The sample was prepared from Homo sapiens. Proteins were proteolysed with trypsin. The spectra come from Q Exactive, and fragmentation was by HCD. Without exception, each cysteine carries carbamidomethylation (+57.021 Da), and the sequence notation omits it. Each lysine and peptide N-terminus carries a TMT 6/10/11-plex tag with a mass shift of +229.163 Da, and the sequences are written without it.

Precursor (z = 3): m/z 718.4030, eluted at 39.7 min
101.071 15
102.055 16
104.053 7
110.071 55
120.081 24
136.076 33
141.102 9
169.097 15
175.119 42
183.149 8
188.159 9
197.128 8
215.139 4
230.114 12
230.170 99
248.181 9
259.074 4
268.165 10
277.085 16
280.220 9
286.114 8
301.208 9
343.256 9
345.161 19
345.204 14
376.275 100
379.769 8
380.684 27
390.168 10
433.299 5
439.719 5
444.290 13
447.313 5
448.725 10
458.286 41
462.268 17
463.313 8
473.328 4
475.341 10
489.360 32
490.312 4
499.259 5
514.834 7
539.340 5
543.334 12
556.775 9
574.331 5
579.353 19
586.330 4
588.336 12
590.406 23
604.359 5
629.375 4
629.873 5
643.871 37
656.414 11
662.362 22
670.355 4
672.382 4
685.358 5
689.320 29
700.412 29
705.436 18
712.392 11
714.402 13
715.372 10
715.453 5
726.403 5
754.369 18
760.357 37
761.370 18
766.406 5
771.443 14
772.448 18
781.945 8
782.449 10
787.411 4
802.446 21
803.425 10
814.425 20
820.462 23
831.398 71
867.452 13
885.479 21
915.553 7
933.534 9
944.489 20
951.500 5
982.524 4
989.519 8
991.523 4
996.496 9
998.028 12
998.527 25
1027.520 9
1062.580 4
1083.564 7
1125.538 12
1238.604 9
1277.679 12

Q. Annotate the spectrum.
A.
175.119,y1 +R
462.268,y4 +SSI
754.369,y6 +YE
867.452,y7 +I
996.496,y8 +E
1125.538,y9 +E
1238.604,y10 +L
915.553,b4
458.286,b4²⁺
514.834,b5²⁺ +L
579.353,b6²⁺ +E
643.871,b7²⁺ +E
700.412,b8²⁺ +I
781.945,b9²⁺ +Y
712.392,parent-H2O³⁺
101.071,immonium Q
102.055,immonium E
136.076,immonium Y
230.170,tag ion
782.449,b9²⁺ M+1

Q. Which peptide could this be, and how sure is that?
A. KQAELEEIYESSIR
Confidence: very strong, 99%
Probable co-eluting peptide: ALELDPNLYR, 2+, precursor 716.90. Ions: b3 543.334, b4 656.414, y5 662.362, b5 771.443